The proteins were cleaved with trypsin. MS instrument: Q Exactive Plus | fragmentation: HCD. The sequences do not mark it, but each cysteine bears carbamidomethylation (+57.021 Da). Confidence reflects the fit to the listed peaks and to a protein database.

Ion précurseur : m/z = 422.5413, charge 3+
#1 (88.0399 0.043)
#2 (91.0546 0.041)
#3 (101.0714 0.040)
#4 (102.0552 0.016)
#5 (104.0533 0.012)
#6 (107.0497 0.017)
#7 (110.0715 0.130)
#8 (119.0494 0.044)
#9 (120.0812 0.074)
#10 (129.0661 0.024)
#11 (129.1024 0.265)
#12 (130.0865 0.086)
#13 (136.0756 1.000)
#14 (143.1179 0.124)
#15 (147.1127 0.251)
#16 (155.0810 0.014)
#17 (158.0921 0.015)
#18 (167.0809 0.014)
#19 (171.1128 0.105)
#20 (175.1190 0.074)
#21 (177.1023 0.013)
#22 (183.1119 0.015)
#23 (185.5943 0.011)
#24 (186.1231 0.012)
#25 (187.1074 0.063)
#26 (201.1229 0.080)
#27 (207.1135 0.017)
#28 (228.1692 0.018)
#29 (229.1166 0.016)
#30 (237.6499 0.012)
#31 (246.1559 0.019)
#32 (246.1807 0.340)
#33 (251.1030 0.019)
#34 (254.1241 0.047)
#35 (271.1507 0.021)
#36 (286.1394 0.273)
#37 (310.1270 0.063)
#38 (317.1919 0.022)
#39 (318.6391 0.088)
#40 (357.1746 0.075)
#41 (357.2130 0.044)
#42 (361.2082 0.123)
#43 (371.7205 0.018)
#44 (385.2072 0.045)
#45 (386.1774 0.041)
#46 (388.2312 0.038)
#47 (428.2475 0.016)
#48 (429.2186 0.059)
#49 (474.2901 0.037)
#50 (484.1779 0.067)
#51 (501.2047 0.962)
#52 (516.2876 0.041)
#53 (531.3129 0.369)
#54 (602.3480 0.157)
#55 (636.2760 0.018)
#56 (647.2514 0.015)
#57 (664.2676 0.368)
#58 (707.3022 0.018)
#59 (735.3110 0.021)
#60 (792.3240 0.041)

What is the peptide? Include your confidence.
* NRDDYAGLDVK (99%)

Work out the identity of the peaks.
m/z 88.0399: imm D
m/z 101.0714: int AG-CO
m/z 129.0661: int AG
m/z 129.1024: y1-H2O
m/z 130.0865: y1-NH3
m/z 136.0756: imm Y
m/z 143.1179: int GL-CO
m/z 147.1127: y1
m/z 171.1128: int GL
m/z 201.1229: int LD-CO
m/z 228.1692: y2-H2O
m/z 229.1166: int LD
m/z 237.6499: y4++
m/z 246.1807: y2
m/z 251.1030: b4++
m/z 254.1241: b2-NH3
m/z 271.1507: b2
m/z 286.1394: int GLD
m/z 357.1746: int AGLD
m/z 361.2082: y3
m/z 385.2072: int GLDV
m/z 386.1774: b3
m/z 474.2901: y4
m/z 484.1779: b4-NH3
m/z 501.2047: b4
m/z 531.3129: y5
m/z 602.3480: y6
m/z 636.2760: a5
m/z 664.2676: b5
m/z 735.3110: b6
m/z 792.3240: b7

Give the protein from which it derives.
Aminopeptidase (CCNA_02933, A0A0H3CBT6), residues 168 to 178.

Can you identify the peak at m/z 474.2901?
Assignment for m/z 474.2901: y4, i.e. the last 4 residues (LDVK), charge 1+.

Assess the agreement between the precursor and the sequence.
The error is -2.1 ppm, given a calculated m/z of 422.5422.